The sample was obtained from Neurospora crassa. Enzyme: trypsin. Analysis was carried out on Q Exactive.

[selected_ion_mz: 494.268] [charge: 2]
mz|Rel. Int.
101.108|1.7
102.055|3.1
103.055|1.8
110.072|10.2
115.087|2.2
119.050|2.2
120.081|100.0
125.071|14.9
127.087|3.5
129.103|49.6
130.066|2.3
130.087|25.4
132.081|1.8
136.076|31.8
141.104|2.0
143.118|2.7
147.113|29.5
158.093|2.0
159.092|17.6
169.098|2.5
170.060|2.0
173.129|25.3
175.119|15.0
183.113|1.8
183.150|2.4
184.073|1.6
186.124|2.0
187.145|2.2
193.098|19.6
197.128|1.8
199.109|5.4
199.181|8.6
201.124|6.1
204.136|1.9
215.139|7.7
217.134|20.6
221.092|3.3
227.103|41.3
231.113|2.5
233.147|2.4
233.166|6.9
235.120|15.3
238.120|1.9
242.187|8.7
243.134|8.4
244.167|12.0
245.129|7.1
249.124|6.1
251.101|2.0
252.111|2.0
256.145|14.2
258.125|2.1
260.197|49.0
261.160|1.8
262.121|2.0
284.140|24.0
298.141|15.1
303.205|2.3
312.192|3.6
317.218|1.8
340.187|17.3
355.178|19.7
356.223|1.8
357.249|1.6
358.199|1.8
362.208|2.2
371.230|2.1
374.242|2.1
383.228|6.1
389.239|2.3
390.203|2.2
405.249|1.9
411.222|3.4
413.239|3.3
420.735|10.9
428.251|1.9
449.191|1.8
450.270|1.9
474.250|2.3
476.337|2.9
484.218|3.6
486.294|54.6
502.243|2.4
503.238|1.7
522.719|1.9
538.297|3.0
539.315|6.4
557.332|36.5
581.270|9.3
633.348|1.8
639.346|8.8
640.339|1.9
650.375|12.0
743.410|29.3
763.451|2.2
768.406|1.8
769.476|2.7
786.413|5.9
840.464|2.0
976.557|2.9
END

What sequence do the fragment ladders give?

Precursor neutral mass is 986.521 Da (m/z 494.268, charge state 2+).

For the y series, read from the C-terminus and start from water plus a proton (19.018):
y1 147.113: +128.095 = K
y2 260.197: +113.084 = L/I
y3 389.239: +129.042 = E
y4 486.294: +97.055 = P
y5 557.332: +71.038 = A
y6 743.410: +186.078 = W
y7 840.464: +97.054 = P
From the last y ion up to MH+: 147.06 = F

The b ladder begins at 1.007 (a proton) and is read from the N-terminus:
b2 245.129: +244.122 = a gap consistent with F + P, or L/I + M
b4 502.243: +257.114 = a gap consistent with A + W, or E + Q

For the matched peptide, FPWAPEIK, the calculated mass is 986.523 Da. The steps do not tell L from I, so the letters chosen there are not shown by the ladders.

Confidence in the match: 0.99
Fragment annotation: 101.108 (imm K), 102.055 (imm E), 120.081 (imm F), 129.103 (y(1)-18), 130.087 (y(1)-17), 141.104 (int(AP-28)), 147.113 (y(1)), 159.092 (imm W), 169.098 (int(AP)), 199.109 (int(PE-28)), 215.139 (int(EI-28)), 217.134 (a(2)), 227.103 (int(PE)), 242.187 (y(2)-18), 243.134 (int(EI)), 245.129 (b(2)), 256.145 (int(PW-28)), 258.125 (int(WA)), 260.197 (y(2)), 284.140 (int(PW)), 298.141 (int(APE)), 340.187 (int(PEI)), 355.178 (int(PWA)), 371.230 (y(3)-18), 389.239 (y(3)), 411.222 (int(APEI)), 420.735 (y(7)^2+), 474.250 (a(4)), 484.218 (int(WAPE)), 486.294 (y(4)), 502.243 (b(4)), 539.315 (y(5)-18), 557.332 (y(5)), 581.270 (int(PWAPE)), 743.410 (y(6)), 840.464 (y(7))